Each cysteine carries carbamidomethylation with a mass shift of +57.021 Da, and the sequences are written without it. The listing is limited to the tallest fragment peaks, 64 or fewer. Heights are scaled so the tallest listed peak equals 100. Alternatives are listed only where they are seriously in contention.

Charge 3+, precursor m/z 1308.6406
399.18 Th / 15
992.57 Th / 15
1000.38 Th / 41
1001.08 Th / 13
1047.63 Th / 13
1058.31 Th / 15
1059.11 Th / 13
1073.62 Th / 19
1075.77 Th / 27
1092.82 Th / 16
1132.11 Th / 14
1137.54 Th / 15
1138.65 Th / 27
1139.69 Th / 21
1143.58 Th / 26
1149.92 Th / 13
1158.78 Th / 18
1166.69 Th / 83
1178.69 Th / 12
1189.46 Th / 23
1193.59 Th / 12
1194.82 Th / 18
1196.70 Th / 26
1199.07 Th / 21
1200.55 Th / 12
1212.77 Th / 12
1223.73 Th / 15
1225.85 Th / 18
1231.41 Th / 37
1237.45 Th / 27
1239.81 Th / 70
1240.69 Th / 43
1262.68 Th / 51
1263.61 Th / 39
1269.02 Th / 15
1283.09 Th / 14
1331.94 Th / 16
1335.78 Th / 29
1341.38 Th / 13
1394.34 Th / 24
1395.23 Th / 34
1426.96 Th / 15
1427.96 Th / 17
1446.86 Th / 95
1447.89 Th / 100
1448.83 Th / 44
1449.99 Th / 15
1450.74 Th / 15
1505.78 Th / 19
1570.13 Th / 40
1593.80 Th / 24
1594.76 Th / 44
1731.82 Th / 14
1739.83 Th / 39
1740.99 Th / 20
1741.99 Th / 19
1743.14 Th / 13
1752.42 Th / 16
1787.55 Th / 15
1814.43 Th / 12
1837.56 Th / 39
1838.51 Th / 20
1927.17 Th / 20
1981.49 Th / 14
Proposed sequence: SQDVNELSK(+8.01)QPTPDK(+8.01)AEDNAFFPSPYSLSQYTAPK(+8.01) - very likely, 90%
PTMs: a heavy SILAC label on K9, a heavy SILAC label on K15 and a heavy SILAC label on K35; Chemical formula: C155[13C]18H259N37[15N]6O60; Theoretical neutral mass: 3922.8963 Da; Mass error: +0.9 ppm; Explained intensity: 36%; Cleavages seen: 9 of 34; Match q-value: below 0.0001; Order taken from the database: S1-L7, S8-Q10, P11-T12, P13-D14, K15-D18, N19-A20, P23-S24, P25-K35
Annotation:
399.18 Th / 15 <none>
992.57 Th / 15 <b9-NH3>
1000.38 Th / 41 <b18 2+>
1001.08 Th / 13 <none>
1047.63 Th / 13 <none>
1058.31 Th / 15 <none>
1059.11 Th / 13 <none>
1073.62 Th / 19 <none>
1075.77 Th / 27 <none>
1092.82 Th / 16 <b20 2+>
1132.11 Th / 14 <none>
1137.54 Th / 15 <b10>
1138.65 Th / 27 <none>
1139.69 Th / 21 <none>
1143.58 Th / 26 <none>
1149.92 Th / 13 <none>
1158.78 Th / 18 <none>
1166.69 Th / 83 <none>
1178.69 Th / 12 <none>
1189.46 Th / 23 <y21 2+>
1193.59 Th / 12 <none>
1194.82 Th / 18 <none>
1196.70 Th / 26 <none>
1199.07 Th / 21 <none>
1200.55 Th / 12 <none>
1212.77 Th / 12 <none>
1223.73 Th / 15 <none>
1225.85 Th / 18 <none>
1231.41 Th / 37 <none>
1237.45 Th / 27 <none>
1239.81 Th / 70 <b22 2+>
1240.69 Th / 43 <none>
1262.68 Th / 51 <y11>
1263.61 Th / 39 <y11 iso1>
1269.02 Th / 15 <none>
1283.09 Th / 14 <none>
1331.94 Th / 16 <b24 2+>
1335.78 Th / 29 <b12>
1341.38 Th / 13 <none>
1394.34 Th / 24 <y25 2+>
1395.23 Th / 34 <none>
1426.96 Th / 15 <none>
1427.96 Th / 17 <none>
1446.86 Th / 95 <y13>
1447.89 Th / 100 <y13 iso1>
1448.83 Th / 44 <none>
1449.99 Th / 15 <none>
1450.74 Th / 15 <none>
1505.78 Th / 19 <none>
1570.13 Th / 40 <y28 2+>
1593.80 Th / 24 <y14>
1594.76 Th / 44 <none>
1731.82 Th / 14 <none>
1739.83 Th / 39 <none>
1740.99 Th / 20 <none>
1741.99 Th / 19 <none>
1743.14 Th / 13 <none>
1752.42 Th / 16 <none>
1787.55 Th / 15 <none>
1814.43 Th / 12 <none>
1837.56 Th / 39 <none>
1838.51 Th / 20 <none>
1927.17 Th / 20 <none>
1981.49 Th / 14 <none>

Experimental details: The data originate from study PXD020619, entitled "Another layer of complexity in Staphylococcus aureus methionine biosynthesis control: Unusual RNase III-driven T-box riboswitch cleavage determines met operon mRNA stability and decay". organism=Staphylococcus aureus subsp. aureus str. Newman. Cleaved with trypsin. The experiment used CID for fragmentation. The fragment scans are low resolution (about ±0.5 m/z).